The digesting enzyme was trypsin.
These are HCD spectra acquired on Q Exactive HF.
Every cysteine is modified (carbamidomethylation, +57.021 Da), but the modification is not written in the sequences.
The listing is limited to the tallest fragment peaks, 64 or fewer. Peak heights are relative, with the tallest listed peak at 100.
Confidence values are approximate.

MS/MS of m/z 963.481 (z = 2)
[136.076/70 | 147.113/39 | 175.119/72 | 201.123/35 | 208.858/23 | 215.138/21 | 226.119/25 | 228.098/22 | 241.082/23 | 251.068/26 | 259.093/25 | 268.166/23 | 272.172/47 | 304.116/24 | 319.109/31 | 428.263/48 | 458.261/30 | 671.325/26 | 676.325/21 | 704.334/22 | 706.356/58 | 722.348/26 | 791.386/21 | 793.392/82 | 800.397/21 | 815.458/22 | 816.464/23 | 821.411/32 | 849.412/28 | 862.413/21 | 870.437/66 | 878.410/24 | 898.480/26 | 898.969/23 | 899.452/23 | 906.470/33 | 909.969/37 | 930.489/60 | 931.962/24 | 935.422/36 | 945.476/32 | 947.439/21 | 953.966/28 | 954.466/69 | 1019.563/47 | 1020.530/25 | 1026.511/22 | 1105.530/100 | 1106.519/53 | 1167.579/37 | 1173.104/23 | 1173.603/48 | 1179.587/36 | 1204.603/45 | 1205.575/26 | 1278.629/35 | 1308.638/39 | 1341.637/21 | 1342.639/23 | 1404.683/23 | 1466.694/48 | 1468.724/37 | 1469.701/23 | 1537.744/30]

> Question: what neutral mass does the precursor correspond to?
1924.947 Da, from (m/z − 1.00728) × 2.

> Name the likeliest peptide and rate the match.
EVAGIDHVGLGGDYDGVPR (90%)

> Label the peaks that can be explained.
136.076 immonium Y; 175.119 y1; 201.123 a2; 272.172 y2; 428.263 y4; 671.325 y13 2+; 704.334 b7-H2O; 706.356 y6; 722.348 b7; 821.411 b8; 849.412 y17 2+; 878.410 y8; 935.422 y9; 954.466 precursor-H2O 2+; 1105.530 y11; 1204.603 y12; 1341.637 y13; 1342.639 y13 iso1

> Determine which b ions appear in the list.
b7 and b8.

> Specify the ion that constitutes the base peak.
m/z 1105.530 is due to y11, that is, the last 11 residues (GLGGDYDGVPR), charge 1+.